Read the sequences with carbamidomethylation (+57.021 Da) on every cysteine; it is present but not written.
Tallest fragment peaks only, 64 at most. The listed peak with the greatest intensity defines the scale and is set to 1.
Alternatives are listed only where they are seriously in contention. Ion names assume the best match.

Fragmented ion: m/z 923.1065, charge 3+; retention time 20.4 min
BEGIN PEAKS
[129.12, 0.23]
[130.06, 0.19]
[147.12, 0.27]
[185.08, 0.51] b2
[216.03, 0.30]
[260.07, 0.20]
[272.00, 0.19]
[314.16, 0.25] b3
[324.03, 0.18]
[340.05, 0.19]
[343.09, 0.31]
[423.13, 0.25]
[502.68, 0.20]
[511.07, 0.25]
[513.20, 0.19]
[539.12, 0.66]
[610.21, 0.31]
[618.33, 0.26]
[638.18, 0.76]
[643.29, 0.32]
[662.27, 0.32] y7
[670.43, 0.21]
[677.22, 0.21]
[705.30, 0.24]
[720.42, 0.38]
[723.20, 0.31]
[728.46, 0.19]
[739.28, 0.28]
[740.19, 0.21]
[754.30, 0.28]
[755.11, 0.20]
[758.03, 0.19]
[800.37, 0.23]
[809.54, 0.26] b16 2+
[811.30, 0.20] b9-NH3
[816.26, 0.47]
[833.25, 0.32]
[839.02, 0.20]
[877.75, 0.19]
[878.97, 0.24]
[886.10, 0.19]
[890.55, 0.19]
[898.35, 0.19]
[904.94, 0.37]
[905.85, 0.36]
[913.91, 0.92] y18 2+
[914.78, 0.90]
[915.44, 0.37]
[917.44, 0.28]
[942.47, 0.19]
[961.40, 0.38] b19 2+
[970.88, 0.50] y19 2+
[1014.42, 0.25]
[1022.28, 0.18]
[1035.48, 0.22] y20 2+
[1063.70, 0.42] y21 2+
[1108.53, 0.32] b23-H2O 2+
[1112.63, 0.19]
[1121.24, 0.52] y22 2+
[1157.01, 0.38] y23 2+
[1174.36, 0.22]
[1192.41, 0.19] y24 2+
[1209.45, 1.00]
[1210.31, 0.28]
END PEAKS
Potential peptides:
  LAEAAAN(+0.98)GEIPLEVHTESSNAGASSANR (low)
  LAEAAANGEIPLEVHTESSN(+0.98)AGASSANR (very low)

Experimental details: Species in the dataset: Drosophila melanogaster and Homo sapiens. The sample: strain: S2. The proteins were cleaved with trypsin. Run on Orbitrap Fusion. Fragment tolerance: 0.5 m/z.